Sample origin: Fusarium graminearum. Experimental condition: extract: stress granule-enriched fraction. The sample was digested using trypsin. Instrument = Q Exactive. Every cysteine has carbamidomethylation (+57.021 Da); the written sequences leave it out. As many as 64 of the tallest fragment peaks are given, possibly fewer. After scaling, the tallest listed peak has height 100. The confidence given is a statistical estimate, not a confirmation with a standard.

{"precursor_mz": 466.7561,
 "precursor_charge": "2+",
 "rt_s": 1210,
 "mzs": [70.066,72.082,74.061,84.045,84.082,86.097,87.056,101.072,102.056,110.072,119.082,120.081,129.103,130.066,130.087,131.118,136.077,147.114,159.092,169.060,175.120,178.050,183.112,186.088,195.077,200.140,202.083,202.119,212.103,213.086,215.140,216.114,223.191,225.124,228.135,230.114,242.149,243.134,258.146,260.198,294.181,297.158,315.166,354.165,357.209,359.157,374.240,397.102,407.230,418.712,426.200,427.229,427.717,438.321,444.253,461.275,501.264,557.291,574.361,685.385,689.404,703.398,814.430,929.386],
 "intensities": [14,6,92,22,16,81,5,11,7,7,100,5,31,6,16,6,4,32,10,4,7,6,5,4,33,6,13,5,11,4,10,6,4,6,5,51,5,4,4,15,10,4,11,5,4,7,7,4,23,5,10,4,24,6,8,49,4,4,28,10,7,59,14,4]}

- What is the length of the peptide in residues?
  The peptide is 8 residues long.

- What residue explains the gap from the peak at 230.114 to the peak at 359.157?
  Here the gap is 129.043, a match for glutamate (E) with its residue mass of 129.043.

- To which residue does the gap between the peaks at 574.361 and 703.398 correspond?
  Observed difference: 129.037. Matching residue: glutamate (E). Residue mass: 129.043.

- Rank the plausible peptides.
  * TQEISNLK - 99%

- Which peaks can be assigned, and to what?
  74.061 = a1; 84.045 = imm(E-H2O); 84.082 = imm(K-NH3); 86.097 = imm(L/I); 87.056 = imm(N); 101.072 = imm(Q); 102.056 = imm(E); 129.103 = y1-H2O; 130.087 = y1-NH3; 147.114 = y1; 200.140 = NL-CO internal; 202.083 = SN internal; 202.119 = a2; 212.103 = b2-H2O; 213.086 = b2-NH3; 215.140 = EI-CO internal; 225.124 = EI-H2O internal; 228.135 = NL internal; 230.114 = b2; 243.134 = EI internal; 260.198 = y2; 297.158 = ISN-H2O internal; 315.166 = ISN internal; 359.157 = b3; 374.240 = y3; 407.230 = y7-H2O^2; 444.253 = y4-NH3; 461.275 = y4; 574.361 = y5; 685.385 = y6-H2O; 703.398 = y6; 814.430 = y7-NH3